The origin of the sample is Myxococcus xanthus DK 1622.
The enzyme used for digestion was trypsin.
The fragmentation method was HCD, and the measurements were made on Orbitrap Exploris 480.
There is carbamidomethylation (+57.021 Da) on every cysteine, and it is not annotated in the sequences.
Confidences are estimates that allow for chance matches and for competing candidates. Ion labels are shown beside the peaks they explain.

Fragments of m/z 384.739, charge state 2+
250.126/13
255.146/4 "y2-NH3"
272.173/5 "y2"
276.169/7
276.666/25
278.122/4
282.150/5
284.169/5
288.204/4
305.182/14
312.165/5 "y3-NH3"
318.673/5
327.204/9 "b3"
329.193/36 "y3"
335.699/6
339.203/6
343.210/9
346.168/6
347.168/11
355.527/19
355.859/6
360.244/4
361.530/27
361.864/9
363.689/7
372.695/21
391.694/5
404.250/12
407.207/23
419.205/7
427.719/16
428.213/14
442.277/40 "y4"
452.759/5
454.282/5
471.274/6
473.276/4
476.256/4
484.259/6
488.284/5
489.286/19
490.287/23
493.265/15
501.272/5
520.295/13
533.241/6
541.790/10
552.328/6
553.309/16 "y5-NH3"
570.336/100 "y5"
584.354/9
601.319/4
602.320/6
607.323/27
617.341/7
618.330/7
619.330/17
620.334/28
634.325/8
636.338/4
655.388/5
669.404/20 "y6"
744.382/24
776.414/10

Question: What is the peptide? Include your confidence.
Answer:
1. VVQIGPR: confident, 99%
Another precursor seems to contribute: APLQHSLMTR [z=3] - 276.17 -> y2 | 407.21 -> y3 | 520.30 -> y4 | 607.32 -> y5 | 744.38 -> y6